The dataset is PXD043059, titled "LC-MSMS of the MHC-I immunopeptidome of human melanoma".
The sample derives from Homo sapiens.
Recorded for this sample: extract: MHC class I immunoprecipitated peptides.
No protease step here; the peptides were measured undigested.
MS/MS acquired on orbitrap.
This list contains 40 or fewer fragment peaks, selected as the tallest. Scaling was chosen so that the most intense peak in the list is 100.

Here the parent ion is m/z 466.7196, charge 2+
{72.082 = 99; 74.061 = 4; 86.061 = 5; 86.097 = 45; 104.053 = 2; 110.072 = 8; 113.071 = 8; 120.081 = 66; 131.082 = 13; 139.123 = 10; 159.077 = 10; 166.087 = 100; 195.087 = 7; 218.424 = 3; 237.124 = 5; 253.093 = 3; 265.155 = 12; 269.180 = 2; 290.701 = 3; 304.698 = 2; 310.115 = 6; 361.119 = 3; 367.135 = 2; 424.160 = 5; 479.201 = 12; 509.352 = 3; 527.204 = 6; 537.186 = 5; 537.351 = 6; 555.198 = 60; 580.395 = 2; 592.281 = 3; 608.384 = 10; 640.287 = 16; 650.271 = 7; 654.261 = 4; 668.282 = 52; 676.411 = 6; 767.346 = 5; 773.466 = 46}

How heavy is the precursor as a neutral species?
931.425 Da = 2 × (m/z − 1.00728).

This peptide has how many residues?
A total of 9 residues.

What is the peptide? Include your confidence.
GHDGGMIVF
Confidence in the match: firm, 99%
Next best: none close

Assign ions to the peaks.
72.082 -> immonium V, 86.097 -> immonium L/I, 104.053 -> immonium M, 110.072 -> immonium H, 120.081 -> immonium F, 166.087 -> y1, 195.087 -> b2, 253.093 -> int HD, 265.155 -> y2, 310.115 -> b3, 361.119 -> int DGGM, 367.135 -> b4, 424.160 -> b5, 527.204 -> a6, 537.186 -> b6-18, 555.198 -> b6, 640.287 -> a7, 650.271 -> b7-18, 668.282 -> b7, 767.346 -> b8